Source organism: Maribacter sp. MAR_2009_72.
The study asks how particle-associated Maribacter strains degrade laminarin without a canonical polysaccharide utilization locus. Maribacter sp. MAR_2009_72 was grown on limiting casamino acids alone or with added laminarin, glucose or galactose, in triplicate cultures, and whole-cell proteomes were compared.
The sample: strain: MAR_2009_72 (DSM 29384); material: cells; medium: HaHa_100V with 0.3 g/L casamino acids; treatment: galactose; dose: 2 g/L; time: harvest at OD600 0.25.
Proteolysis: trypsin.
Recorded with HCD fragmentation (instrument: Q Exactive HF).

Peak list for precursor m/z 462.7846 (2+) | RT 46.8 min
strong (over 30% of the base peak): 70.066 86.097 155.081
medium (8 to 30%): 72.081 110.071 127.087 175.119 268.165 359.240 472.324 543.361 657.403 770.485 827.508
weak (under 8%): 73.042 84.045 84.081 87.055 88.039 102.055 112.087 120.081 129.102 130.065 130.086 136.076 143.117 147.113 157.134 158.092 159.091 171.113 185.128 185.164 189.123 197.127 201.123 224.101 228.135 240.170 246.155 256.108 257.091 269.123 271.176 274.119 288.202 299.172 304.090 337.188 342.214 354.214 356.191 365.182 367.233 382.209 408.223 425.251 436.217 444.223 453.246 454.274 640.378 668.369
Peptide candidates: {"PGLNAIALR": "secure, 99%"}
Elemental formula: C41H73N13O11
Explained intensity: 81%
Termini: one end was not made by the enzyme
Marked peaks:
  70.066 P immonium
  86.097 L/I immonium
  87.055 N immonium
  112.087 R-NH3 immonium
  127.087 a2
  143.117 int GL-CO
  155.081 b2
  157.134 int AI-CO
  158.092 y1-NH3
  171.113 int GL
  175.119 y1
  185.128 int AI
  228.135 int LN
  240.170 a3
  268.165 b3
  271.176 y2-NH3
  288.202 y2
  299.172 int LNA
  342.214 y3-NH3
  354.214 a4
  356.191 int GLNA
  359.240 y3
  365.182 b4-NH3
  382.209 b4
  425.251 a5
  436.217 b5-NH3
  453.246 b5
  454.274 parent-NH3²⁺
  472.324 y4
  543.361 y5
  640.378 y6-NH3
  657.403 y6
  770.485 y7
  827.508 y8